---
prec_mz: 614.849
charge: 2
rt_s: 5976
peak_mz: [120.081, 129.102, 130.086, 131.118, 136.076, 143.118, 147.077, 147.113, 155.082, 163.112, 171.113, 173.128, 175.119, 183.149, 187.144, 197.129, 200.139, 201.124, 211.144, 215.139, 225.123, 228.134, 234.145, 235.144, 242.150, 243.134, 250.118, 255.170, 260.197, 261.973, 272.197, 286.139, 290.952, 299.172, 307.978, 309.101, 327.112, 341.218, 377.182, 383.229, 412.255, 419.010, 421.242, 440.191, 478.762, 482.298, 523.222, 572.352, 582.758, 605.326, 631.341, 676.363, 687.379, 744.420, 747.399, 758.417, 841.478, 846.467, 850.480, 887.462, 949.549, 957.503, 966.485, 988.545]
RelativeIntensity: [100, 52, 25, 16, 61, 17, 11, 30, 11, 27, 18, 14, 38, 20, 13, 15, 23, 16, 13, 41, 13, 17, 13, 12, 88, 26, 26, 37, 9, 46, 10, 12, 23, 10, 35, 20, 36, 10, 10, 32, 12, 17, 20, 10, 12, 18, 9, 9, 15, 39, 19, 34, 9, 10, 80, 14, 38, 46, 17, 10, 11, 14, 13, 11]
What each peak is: 147.113 is y(1) +K | 260.197 is y(2) +L | 605.326 is y(6) | 676.363 is y(7) +A | 747.399 is y(8) +A | 846.467 is y(9) +V | 255.170 is b(2) +(+42.01)-VI | 383.229 is b(3) +Q | 482.298 is b(4) +V | 129.102 is y(1)-H2O | 130.086 is y(1)-NH3 | 957.503 is y(10)-NH3 | 478.762 is y(10)-H2O++ | 242.150 is internal-VAA | 299.172 is internal-QVA | 341.218 is internal-IQV | 412.255 is internal-IQVA
ID: (+42.01)-VIQVAAGSSNLK - strong
Elemental formula: C53H93N15O18 | Bond coverage: 7 of 11 | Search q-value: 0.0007 | Protein: Aldehyde dehydrogenase, mitochondrial (ALDH2, P05091) | Order not fixed by the main ion series: V1-I2, G7-N10

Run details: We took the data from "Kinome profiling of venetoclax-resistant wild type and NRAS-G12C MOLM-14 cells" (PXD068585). The sample analysed here came from Homo sapiens. The sample: strain: MOLM-14; material: cells; genotype: NRAS G12C; extract: multiplexed kinase inhibitor bead enrichment. Protease: trypsin. The fragmentation method was HCD, and the measurements were made on Q Exactive HF.